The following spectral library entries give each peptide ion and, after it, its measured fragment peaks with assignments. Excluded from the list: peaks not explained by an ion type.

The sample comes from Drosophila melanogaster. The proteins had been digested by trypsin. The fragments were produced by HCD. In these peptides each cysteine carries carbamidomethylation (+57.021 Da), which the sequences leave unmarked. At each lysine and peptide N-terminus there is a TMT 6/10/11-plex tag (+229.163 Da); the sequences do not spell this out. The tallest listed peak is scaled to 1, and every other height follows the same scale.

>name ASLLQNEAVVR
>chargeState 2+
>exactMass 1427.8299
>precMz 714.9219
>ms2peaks
(101.071, 0.164) Q immonium
(102.056, 0.156) E immonium
(112.087, 0.118) R-NH3 immonium
(158.093, 0.269) y1-NH3
(175.119, 0.892) y1
(230.170, 1.000) tag ion
(257.161, 0.234) y2-NH3
(273.212, 0.255) a1
(274.188, 0.112) y2
(301.207, 0.364) b1
(315.130, 0.237) int NEA
(360.245, 0.166) a2
(388.239, 0.578) b2
(444.293, 0.241) y4
(473.328, 0.192) a3
(501.324, 0.718) b3
(614.409, 0.466) b4
(742.465, 0.290) b5
END
How sure: 0.99

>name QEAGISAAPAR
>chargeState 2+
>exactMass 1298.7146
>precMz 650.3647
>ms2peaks
(112.087, 0.186) R-NH3 immonium
(141.102, 0.143) int AP-CO
(158.093, 0.222) y1-NH3
(159.077, 0.079) int SA
(169.097, 0.213) int AP
(175.119, 0.893) y1
(229.130, 0.166) y2-NH3
(230.171, 1.000) tag ion
(240.135, 0.078) int AAP
(258.109, 0.086) int EAG
(326.183, 0.600) y3-NH3
(330.235, 0.313) a1
(343.211, 0.172) y3
(358.229, 0.326) b1
(397.221, 0.098) y4-NH3
(459.277, 0.085) a2
(485.284, 0.073) y5
(487.272, 0.331) b2
(558.311, 0.210) b3
(572.317, 0.106) y6
(615.332, 0.435) b4
(700.421, 0.130) a5
(728.415, 0.299) b5
(742.422, 0.208) y8
(797.437, 0.121) b6-H2O
(813.461, 0.358) y9
(815.450, 0.326) b6
(868.473, 0.104) b7-H2O
(886.487, 0.343) b7
(942.504, 0.322) y10
(957.523, 0.345) b8
END
How sure: 0.99

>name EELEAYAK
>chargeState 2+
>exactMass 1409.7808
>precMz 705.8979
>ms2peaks
(102.055, 0.118) E immonium
(136.076, 0.114) Y immonium
(230.170, 1.000) tag ion
(331.218, 0.171) a1
(359.213, 0.391) b1
(376.276, 0.116) y1
(447.314, 0.106) y2
(488.255, 0.378) b2
(601.341, 0.180) b3
(730.383, 0.369) b4
(801.420, 0.174) b5
END
How sure: 0.99

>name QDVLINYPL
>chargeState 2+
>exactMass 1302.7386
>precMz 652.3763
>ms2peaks
(136.076, 0.282) Y immonium
(229.155, 0.780) y2
(230.170, 0.495) tag ion
(473.255, 1.000) b2
(544.329, 0.229) a3
(572.325, 0.969) b3
(685.409, 0.687) b4
END
How sure: 0.95

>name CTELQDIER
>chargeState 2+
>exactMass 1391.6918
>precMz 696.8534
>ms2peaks
(101.071, 0.046) Q immonium
(102.055, 0.075) E immonium
(112.087, 0.089) R-NH3 immonium
(157.108, 0.042) y1-H2O
(158.093, 0.169) y1-NH3
(175.119, 1.000) y1
(203.103, 0.050) int TE-CO
(215.139, 0.113) int EL-CO
(225.124, 0.060) int EL-H2O
(230.170, 0.498) tag ion
(231.098, 0.140) int TE
(242.150, 0.097) int LQ
(243.134, 0.087) int EL
(244.093, 0.121) int QD
(287.135, 0.122) y2-NH3
(304.162, 0.102) y2
(344.181, 0.056) int TEL
(357.177, 0.151) int LQD
(362.206, 0.206) a1
(390.201, 0.239) b1
(417.246, 0.513) y3
(463.254, 0.087) a2
(473.238, 0.041) b2-H2O
(491.248, 0.122) b2
(532.273, 0.063) y4
(592.297, 0.151) a3
(620.292, 0.658) b3
(660.331, 0.038) y5
(705.381, 0.062) a4
(733.376, 0.196) b4
(773.414, 0.101) y6
(861.434, 0.080) b5
(976.461, 0.271) b6
END
How sure: 0.99